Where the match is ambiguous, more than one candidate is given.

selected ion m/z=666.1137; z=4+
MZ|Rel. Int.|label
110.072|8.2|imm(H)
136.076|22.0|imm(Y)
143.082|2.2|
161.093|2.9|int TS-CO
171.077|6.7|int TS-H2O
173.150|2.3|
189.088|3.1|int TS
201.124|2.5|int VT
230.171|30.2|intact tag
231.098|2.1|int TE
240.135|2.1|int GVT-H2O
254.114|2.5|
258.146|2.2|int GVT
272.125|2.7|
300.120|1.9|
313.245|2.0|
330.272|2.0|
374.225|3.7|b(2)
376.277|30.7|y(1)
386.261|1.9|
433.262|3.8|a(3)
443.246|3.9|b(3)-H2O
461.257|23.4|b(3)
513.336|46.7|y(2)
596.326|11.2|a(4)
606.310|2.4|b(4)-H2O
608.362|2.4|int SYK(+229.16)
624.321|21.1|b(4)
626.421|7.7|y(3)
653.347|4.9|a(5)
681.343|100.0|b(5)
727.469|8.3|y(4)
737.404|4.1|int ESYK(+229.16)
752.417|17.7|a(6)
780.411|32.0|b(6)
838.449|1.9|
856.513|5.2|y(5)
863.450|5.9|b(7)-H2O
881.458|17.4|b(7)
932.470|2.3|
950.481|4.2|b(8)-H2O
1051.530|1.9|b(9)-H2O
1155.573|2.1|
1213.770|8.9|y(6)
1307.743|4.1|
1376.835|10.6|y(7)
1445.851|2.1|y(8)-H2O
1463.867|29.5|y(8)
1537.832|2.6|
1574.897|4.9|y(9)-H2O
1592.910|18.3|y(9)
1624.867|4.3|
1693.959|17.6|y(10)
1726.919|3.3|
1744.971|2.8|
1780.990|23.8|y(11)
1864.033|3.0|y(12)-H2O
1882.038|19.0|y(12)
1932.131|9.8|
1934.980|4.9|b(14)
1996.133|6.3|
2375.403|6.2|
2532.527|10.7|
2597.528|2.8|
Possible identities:
* (+229.16)-GSSYGVTSTESYK(+229.16)ETLHK(+229.16) (confidence 99%)
Chemical formula: C109[13C]12H192N25[15N]3O38
Monoisotopic mass: 2660.4266 Da
Share of listed intensity explained: 88%
Cleavages seen: 16 of 17
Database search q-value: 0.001
Protein match: RNA-binding protein 10 (RBM10, P98175)
Residues: 903-920
Neutral mass: 2660.426 Da

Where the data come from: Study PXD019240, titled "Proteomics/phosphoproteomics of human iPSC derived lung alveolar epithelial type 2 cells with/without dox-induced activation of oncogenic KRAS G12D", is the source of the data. Sample origin: Homo sapiens. Sample conditions: strain: iPSC line with NKX2-1 GFP and SFTPC tdTomato reporters; material: iPSC-derived alveolar epithelial type 2 cells; genotype: doxycycline-inducible KRAS G12D in AAVS1; extract: whole proteome; tmt mix: doxycycline vs vehicle. Protease used: trypsin. Measured on Q Exactive HF-X. Fragment peaks have been charge-reduced to 1+ wherever their charge could be determined.